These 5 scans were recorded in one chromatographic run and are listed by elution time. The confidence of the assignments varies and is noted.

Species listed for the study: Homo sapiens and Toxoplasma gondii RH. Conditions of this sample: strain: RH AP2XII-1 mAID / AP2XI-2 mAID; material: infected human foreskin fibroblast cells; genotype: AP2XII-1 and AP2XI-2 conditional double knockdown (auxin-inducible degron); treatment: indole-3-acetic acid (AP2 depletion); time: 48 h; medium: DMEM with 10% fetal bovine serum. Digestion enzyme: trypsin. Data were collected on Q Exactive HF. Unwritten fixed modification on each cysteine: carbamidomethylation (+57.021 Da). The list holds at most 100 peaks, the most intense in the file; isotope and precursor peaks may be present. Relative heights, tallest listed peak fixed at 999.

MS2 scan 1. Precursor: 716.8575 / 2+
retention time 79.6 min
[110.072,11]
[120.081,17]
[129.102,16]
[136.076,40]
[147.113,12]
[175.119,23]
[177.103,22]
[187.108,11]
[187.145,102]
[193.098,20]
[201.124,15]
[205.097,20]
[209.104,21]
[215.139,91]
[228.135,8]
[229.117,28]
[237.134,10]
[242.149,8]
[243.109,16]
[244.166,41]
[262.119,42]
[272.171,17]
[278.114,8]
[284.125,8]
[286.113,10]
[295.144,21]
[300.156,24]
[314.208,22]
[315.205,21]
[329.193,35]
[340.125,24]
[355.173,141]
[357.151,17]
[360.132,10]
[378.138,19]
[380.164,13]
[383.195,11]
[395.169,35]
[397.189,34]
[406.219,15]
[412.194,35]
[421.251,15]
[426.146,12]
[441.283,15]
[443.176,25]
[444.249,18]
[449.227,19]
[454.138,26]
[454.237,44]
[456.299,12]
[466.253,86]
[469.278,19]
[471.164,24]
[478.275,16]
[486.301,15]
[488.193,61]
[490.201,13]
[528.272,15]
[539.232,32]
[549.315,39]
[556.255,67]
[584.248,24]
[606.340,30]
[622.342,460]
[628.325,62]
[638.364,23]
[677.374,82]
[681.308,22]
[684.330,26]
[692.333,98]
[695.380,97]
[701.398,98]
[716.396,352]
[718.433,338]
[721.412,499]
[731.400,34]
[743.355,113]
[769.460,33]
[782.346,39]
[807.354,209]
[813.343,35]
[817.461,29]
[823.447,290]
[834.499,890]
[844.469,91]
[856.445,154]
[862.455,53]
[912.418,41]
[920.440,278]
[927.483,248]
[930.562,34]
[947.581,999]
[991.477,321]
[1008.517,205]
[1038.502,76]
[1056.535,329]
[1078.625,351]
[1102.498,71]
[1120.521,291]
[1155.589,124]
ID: GFGYGQGAGALVHAQ
Match confidence: toss-up, 60%
Also possible: something else [toss-up, 40%]
Explained peaks:
y(3): 355.17
y(4): 454.24
y(6): 638.36
y(7): 695.38
y(9): 823.45
y(11): 1008.52
b(2): 205.10
b(3): 262.12
a(2): 177.10
Imm-H: 110.07
Imm-F: 120.08
Imm-Y: 136.08
Looks chimeric with: TLVEALDTM[Oxidation]EAPK [z=2] - y(1) 147.11, b(2) 215.14, y(2) 244.17, b(3) 314.21, y(3) 315.21, y(4) 444.25, y(6) 692.33, y(7) 807.35, y(8) 920.44, y(9) 991.48, y(10) 1120.52

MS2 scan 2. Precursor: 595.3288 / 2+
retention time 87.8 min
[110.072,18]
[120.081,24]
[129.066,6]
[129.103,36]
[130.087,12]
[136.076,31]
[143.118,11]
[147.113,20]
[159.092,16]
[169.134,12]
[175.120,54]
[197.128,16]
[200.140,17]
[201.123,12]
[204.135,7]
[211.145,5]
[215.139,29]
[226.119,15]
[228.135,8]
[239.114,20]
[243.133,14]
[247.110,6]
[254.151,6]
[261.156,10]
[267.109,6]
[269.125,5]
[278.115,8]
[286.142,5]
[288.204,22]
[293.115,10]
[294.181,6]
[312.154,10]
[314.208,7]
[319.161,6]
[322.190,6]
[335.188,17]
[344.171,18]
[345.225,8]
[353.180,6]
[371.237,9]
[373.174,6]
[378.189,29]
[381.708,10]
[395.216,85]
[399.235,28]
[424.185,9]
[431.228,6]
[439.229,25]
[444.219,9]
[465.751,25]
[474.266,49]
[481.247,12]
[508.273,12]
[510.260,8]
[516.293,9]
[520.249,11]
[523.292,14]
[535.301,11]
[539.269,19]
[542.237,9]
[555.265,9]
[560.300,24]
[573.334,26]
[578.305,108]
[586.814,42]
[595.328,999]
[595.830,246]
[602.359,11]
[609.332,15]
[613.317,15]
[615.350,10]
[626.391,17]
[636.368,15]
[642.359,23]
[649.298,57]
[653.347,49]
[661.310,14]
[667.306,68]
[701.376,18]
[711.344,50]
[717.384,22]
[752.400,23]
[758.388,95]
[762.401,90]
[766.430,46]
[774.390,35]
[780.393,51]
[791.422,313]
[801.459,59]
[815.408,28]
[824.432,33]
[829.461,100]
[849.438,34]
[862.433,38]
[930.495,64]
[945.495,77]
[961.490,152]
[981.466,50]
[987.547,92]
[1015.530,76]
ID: LERPVSFWR
Match confidence: toss-up, 45%
Also possible: something else [toss-up, 55%]
Explained peaks:
y(1): 175.12
y(3): 508.27
y(6): 791.42
y(7) 2+: 474.27
b(2): 243.13
b(3): 399.24
b(7): 829.46
b(8): 1015.53
y(2)-NH3: 344.17
y(6)-NH3: 774.39
y(7)-NH3: 930.50
y(7)-NH3 2+: 465.75
a(2): 215.14
a(3): 371.24
a(7): 801.46
a(8): 987.55
p-NH3 2+: 586.81
p 2+: 595.33
int PVSF: 431.23
Imm-F: 120.08
Imm-W: 159.09
p 2+ isotope: 595.83

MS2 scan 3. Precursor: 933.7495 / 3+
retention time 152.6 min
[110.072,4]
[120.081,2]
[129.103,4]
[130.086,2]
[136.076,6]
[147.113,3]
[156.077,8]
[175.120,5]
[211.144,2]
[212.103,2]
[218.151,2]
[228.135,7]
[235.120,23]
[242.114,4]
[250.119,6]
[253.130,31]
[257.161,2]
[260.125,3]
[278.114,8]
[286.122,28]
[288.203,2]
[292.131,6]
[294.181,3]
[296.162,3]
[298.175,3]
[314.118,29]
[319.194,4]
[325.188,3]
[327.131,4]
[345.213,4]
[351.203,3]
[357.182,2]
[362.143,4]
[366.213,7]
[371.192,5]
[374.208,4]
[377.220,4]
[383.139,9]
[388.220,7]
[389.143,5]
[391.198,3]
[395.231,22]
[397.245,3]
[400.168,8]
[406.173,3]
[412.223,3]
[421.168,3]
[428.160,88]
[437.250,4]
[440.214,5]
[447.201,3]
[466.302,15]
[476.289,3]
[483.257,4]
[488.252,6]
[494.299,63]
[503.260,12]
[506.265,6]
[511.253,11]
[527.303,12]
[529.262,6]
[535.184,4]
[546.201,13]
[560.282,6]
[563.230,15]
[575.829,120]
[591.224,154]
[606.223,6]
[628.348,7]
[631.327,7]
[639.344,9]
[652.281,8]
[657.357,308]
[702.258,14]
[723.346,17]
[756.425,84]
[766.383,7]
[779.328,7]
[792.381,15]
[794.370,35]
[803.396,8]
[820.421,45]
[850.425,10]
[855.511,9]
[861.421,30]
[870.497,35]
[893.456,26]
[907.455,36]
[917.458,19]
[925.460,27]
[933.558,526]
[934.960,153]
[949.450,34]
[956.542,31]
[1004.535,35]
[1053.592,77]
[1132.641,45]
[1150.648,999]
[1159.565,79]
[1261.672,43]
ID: no peptide assigned

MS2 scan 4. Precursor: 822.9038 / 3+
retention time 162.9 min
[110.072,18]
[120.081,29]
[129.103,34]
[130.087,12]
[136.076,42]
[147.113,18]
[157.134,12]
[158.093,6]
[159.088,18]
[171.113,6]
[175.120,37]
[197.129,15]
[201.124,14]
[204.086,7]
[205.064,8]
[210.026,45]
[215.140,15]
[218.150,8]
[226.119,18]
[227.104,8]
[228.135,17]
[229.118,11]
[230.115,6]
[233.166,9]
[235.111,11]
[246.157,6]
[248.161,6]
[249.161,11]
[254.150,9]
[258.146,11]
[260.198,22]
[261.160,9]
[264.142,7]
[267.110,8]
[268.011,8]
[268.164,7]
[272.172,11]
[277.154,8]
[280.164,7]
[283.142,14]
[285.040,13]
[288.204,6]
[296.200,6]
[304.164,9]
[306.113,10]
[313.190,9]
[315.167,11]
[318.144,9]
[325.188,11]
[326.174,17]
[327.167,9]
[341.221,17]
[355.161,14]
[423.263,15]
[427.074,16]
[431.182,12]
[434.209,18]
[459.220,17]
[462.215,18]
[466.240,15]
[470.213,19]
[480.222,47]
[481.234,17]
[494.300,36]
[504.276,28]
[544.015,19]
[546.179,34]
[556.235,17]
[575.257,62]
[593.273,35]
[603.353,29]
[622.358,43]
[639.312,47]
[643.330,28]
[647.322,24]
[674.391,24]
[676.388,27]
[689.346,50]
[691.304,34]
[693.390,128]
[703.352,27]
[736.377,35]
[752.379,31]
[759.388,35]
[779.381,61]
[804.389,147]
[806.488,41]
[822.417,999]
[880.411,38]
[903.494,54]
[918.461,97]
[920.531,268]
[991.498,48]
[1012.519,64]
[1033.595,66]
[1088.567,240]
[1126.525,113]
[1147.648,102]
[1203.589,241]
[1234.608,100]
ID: unidentified

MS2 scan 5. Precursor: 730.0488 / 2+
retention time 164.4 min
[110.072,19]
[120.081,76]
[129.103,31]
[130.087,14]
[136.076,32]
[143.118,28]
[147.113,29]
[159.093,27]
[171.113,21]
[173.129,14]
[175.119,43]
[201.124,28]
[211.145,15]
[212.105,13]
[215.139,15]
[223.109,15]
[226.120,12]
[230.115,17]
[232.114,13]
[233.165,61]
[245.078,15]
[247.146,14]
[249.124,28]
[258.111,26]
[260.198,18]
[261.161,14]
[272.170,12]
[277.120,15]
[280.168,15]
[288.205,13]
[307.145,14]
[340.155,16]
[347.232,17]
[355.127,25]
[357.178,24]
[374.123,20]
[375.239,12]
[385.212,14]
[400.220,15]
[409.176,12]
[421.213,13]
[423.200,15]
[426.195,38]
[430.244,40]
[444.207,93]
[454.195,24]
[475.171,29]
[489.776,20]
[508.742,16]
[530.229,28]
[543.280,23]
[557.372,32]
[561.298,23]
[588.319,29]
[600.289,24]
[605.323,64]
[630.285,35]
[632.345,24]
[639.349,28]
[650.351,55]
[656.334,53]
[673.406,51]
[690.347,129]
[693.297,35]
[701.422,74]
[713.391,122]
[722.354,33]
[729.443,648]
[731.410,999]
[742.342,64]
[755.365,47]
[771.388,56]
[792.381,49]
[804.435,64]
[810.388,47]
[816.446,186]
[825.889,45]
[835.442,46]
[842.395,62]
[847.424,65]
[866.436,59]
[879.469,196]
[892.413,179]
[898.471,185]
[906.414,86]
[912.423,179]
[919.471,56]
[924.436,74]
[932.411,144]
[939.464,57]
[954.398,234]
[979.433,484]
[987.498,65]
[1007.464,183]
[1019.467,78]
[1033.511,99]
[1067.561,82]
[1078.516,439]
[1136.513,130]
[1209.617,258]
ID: unidentified